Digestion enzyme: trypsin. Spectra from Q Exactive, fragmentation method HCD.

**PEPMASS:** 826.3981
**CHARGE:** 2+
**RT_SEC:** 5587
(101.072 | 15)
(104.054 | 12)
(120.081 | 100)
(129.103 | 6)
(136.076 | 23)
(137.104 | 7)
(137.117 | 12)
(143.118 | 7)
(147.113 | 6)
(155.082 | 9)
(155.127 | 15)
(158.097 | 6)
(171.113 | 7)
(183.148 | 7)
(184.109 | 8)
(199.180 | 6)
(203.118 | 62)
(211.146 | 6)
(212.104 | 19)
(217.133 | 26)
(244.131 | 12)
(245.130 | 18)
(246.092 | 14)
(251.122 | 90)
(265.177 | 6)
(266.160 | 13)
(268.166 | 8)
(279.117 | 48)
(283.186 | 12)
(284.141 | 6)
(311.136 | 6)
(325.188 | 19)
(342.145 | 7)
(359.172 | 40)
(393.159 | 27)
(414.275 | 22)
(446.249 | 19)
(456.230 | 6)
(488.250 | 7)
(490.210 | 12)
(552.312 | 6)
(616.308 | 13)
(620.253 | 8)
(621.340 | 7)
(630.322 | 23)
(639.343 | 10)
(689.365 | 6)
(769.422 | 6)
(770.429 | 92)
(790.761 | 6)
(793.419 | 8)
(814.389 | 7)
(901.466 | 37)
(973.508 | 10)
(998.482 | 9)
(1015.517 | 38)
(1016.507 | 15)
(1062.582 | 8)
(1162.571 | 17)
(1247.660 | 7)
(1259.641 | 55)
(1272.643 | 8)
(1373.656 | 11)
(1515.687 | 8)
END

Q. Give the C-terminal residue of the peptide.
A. That is lysine (K).

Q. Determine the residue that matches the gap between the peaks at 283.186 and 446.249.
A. Gap 163.063: tyrosine (Y), residue mass 163.063.

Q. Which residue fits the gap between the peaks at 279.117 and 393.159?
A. Subtraction gives 114.042, which matches the residue mass of asparagine (N) (114.043).

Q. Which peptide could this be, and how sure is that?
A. FMNPFNMPNLYQK(+8)
Confidence in the match: secure, 99%

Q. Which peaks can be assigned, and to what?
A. imm. Q 101.072, imm. M 104.054, imm. F 120.081, imm. Y 136.076, y1-H2O 137.117, y1 155.127, int(NP-CO) 184.109, int(NP) 212.104, int(PF-CO) 217.133, int(PF) 245.130, int(MN) 246.092, a2 251.122, y2-H2O 265.177, y2-NH3 266.160, b2 279.117, y2 283.186, int(PNL) 325.188, int(NPF) 359.172, b3 393.159, y3 446.249, int(MPNL) 456.230, int(PNLY) 488.250, b4 490.210, int(PNLYQ) 616.308, b5-NH3 620.253, y10(2+) 630.322, y6 770.429, y7 901.466, y8-NH3 998.482, y8 1015.517, y9 1162.571, y10 1259.641

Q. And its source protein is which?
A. Stress-induced-phosphoprotein 1 (STIP1, P31948), residues 124 to 136.

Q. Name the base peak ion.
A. m/z 120.081 is identified as imm. F, representing the immonium ion of phenylalanine.